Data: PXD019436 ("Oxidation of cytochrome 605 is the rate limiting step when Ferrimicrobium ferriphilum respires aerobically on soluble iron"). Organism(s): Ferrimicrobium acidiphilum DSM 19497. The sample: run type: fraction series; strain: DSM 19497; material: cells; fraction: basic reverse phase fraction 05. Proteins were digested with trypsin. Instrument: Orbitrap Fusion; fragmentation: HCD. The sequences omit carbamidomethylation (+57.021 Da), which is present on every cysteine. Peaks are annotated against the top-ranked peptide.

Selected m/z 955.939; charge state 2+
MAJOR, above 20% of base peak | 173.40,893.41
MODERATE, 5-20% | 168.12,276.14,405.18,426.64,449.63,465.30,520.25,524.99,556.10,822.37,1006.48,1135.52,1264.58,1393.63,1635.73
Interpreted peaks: 893.41 [y9], 276.14 [b2], 1393.63 [y13], 1264.58 [y12], 405.18 [b3], 1006.48 [y10], 1635.73 [y15], 822.37 [y8], 1135.52 [y11]
Candidates, best first:
- FQELEEQ(deam)LAAM(ox)EAEGAK (prob. 98%)
Modified residues: deamidation on Q7 and oxidation on M11; Intensity explained: 49%; Bond coverage: 8 of 16; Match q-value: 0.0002; Taxon: Ferrimicrobium acidiphilum; Order taken from the database: F1-Q2, A10-K17